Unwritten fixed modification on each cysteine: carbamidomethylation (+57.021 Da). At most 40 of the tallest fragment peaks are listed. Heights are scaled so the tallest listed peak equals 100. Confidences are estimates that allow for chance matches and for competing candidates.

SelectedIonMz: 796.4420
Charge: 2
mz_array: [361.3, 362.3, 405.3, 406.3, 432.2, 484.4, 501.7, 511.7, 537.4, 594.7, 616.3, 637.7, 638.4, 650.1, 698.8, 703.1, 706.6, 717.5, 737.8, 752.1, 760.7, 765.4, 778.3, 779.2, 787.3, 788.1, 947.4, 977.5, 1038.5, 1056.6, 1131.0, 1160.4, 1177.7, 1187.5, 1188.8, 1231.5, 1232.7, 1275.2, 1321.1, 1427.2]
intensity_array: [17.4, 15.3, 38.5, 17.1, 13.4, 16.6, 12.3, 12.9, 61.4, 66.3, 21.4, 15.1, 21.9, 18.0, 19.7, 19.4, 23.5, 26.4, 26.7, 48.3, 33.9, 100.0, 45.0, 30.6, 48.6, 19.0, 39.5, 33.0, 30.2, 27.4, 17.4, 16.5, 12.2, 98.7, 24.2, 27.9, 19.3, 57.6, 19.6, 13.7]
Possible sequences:
1. (+26)-AGYSPIM(ox)LTALATLK	75%
2. something else	25%
Measured neutral mass: 1590.869 Da
What each peak is: y11 1187.5, y11(2+) 594.7, prec-H2O(2+) 787.3, b4 405.3, y9 977.5, b12 1231.5, y7 717.5, y6 616.3, b12 iso1 1232.7, y3 361.3, b11 1160.4, y12(2+) 637.7, y4 432.2

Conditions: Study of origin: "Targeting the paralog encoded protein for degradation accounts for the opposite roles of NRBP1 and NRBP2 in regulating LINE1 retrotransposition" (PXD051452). The analysed material came from Homo sapiens. Sample conditions: strain: MCF-7; material: cells; extract: immunoprecipitate, in-gel trypsin digest. Peptides were generated by digestion with trypsin. Fragment m/z values are accurate only to about 0.5.